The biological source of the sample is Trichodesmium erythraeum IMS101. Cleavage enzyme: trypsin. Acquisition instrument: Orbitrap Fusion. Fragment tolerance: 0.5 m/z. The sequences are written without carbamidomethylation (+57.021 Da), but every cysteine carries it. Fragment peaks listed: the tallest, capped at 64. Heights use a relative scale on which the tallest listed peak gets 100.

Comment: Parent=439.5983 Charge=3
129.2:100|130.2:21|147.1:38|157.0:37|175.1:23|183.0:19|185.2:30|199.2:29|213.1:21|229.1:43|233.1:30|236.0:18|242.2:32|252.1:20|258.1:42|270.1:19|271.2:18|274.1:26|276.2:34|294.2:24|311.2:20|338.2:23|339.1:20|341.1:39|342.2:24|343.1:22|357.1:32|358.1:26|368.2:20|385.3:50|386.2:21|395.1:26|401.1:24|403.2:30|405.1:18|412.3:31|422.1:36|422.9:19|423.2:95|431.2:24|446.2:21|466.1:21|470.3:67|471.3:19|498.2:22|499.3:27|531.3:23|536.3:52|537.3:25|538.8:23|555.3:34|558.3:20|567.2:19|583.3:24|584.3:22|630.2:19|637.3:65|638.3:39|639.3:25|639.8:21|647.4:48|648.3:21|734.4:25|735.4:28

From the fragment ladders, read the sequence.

The precursor's neutral mass is 1315.773 Da, given m/z 439.5983 and charge 3+.

In the y series, reading runs from the C-terminus and begins at water plus a proton (19.018):
y1 147.1: +128.1 = K/Q
y2 276.2: +129.1 = E
y3 423.2: +147.0 = F
y4 536.3: +113.1 = L/I
y5 637.3: +101.0 = T
y6 734.4: +97.1 = P
From the last y ion to the intact peptide (MH+): 582.4 = an unresolved gap

b series, N-terminal end first, starting from the mass of a proton (1.007):
b2 242.2: +241.2 = a gap consistent with K/Q + L/I
b4 470.3: +228.1 = a gap consistent with D + L/I, or E + V, or M + P, or N + N
b5 583.3: +113.0 = L/I

From these steps alone: {241.2}{228.1}LPTLFE(K/Q). Each L may be isoleucine.

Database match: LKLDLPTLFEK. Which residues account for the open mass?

Gap 241.2 -> LK (241.179)
Gap 228.1 -> LD (228.111)
Total: 1315.775 Da calculated, 1315.773 Da from the precursor.

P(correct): 0.99
Interpreted peaks: 147.1 = y1, 242.2 = b2, 276.2 = y2, 338.2 = b3-NH3, 341.1 = b6(2+), 423.2 = y3, 470.3 = b4, 471.3 = b4 isotope, 536.3 = y4, 538.8 = y9(2+), 583.3 = b5, 637.3 = y5, 734.4 = y6